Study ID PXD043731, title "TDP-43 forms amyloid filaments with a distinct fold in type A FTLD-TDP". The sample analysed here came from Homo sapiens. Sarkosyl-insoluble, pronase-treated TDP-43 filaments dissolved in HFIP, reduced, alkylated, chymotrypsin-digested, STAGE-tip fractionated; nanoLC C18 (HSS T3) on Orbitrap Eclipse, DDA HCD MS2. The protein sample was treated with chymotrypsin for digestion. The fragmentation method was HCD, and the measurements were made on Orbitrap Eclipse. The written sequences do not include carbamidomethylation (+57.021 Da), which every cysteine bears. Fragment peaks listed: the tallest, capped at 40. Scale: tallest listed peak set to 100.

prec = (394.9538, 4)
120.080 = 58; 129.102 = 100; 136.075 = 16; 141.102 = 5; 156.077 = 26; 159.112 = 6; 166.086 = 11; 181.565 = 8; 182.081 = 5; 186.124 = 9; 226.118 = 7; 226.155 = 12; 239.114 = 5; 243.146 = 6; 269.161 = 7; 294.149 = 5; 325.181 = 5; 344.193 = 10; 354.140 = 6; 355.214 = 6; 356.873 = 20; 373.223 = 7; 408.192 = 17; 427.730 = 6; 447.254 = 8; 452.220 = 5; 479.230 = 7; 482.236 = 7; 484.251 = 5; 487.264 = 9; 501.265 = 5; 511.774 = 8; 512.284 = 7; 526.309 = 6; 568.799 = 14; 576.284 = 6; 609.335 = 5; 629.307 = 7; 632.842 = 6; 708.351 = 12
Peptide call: FKDTHPKFPAGGKM(ox)
How sure: probable, 90%
PTMs: oxidation on M14; Elemental formula: C72H109N19O19S; Calculated monoisotopic mass: 1575.7868 Da; Precursor mass error: -0.4 ppm; Bonds covered: 6 of 13; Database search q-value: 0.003; Taxon: Homo sapiens; Measured neutral mass: 1575.786 Da; Order not shown by the fragments: F1-H5, P6-K7, K13-M14
Ion assignments: immonium F at 120.080 | internal-PAG at 226.118 | internal-GGK at 243.146 | y2 at 294.149 | y4-CH4SO at 344.193 | internal-DTH at 354.140 | internal-PKF at 373.223 | y4 at 408.192 | b7(2+) at 427.730 | y5 at 479.230 | internal-KDTH at 482.236 | b8(2+) at 501.265 | y6-CH4SO at 512.284 | y6 at 576.284 | b5 at 629.307 | b6-H2O at 708.351